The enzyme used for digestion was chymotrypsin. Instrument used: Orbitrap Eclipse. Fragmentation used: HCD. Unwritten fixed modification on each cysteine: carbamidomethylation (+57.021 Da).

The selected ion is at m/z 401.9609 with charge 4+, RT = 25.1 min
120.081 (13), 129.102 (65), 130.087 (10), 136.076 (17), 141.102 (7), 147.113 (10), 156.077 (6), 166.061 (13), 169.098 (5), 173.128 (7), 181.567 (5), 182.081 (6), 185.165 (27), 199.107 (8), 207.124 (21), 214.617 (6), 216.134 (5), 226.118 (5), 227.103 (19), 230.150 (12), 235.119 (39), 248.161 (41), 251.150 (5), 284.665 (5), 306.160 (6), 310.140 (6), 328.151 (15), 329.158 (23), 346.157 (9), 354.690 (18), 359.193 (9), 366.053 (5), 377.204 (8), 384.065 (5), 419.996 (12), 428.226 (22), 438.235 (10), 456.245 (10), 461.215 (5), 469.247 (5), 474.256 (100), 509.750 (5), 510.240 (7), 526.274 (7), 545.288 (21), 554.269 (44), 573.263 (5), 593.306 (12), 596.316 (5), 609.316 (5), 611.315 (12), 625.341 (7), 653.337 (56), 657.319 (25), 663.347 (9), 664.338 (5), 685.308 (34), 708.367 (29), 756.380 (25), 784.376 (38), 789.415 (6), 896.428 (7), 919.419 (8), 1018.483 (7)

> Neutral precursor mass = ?
Mass (neutral) 1603.814 Da, computed as (m/z − 1.00728) × 4.

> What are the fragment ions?
y1 +K: 147.113
y2 +T: 248.161
y3 +E: 377.204
y4 +P: 474.256
y5 +H: 611.315
y5²⁺: 306.160
y6 +P: 708.367
y6²⁺: 354.690
y8 +GM: 896.428
y1-H2O: 129.102
y1-NH3: 130.087
y2-H2O: 230.150
y3-H2O: 359.193
y4-H2O: 456.245
y5-H2O: 593.306
a2: 185.165
int. PAG: 226.118
int. PET-H2O: 310.140
int. PET: 328.151
int. GRD: 329.158
int. VGRD: 428.226
int. PHPE: 461.215

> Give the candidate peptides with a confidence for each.
- IVGRDPAGMPHPETK - 99%

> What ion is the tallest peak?
The ion at m/z 474.256 is y4, corresponding to the last 4 residues (PETK), charge 1+.

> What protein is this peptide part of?
Bifunctional 3'-phosphoadenosine 5'-phosphosulfate synthase 2 (PAPSS2, O95340), residues 509 to 523.

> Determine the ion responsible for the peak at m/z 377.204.
m/z 377.204 is due to y3, that is, the last 3 residues (ETK), charge 1+.

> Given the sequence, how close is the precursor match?
The calculated value is m/z 401.9608, and the resulting error is +0.3 ppm.